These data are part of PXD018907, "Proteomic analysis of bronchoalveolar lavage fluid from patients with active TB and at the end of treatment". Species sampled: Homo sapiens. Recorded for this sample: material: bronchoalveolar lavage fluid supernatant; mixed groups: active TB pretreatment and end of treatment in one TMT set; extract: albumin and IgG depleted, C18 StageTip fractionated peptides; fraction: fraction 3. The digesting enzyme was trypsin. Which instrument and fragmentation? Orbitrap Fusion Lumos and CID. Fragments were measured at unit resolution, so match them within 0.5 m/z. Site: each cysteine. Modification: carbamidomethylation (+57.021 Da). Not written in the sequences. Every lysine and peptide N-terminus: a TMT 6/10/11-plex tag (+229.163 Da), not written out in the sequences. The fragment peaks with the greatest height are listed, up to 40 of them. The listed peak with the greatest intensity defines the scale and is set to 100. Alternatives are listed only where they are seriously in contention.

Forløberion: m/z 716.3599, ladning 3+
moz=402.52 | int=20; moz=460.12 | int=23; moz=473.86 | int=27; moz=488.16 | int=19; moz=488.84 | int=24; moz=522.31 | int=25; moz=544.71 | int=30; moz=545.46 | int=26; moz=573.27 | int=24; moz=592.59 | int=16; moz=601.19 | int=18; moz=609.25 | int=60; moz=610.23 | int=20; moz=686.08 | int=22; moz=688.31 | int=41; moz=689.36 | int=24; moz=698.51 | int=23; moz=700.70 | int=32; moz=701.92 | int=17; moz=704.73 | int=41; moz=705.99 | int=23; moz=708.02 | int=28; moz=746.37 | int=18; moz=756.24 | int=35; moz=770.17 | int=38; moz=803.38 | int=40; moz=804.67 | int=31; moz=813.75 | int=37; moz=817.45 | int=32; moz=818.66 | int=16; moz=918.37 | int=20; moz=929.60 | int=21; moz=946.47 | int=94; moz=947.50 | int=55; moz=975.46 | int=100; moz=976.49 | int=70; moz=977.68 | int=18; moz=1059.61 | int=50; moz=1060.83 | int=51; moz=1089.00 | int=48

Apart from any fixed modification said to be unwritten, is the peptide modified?
No modifications to list.

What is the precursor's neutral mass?
It is 2146.058 Da, since (m/z − 1.00728) × 3 gives that value.

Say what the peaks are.
460.12,y8++ or b2+
473.86,b6++
488.16,y9++
522.31,y4+
544.71,y10++
573.27,b3+
601.19,y11++
609.25,y5+
610.23,y5+ isotope
688.31,b4+
689.36,b4+ isotope
746.37,y6+
770.17,b12++
803.38,y7+
813.75,b13++
817.45,b5+
918.37,y8+
929.60,b15-H2O++
946.47,b6+
947.50,b6+ isotope
975.46,y9+
976.49,y9+ isotope
1059.61,b7+

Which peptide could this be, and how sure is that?
MVIDEELLGDGHSYSPR
Confidence in the match: 0.99

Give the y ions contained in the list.
y4, y5, y6, y7, y8, y9, y10 and y11.

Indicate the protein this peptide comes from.
Proteasome subunit beta type-4 (PSMB4, P28070), residues 115 to 131.

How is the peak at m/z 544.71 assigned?
The m/z 544.71 peak is y10++, meaning the last 10 residues (LGDGHSYSPR), charge 2+.

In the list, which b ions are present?
b3, b4, b5, b6, b7, b12 and b13.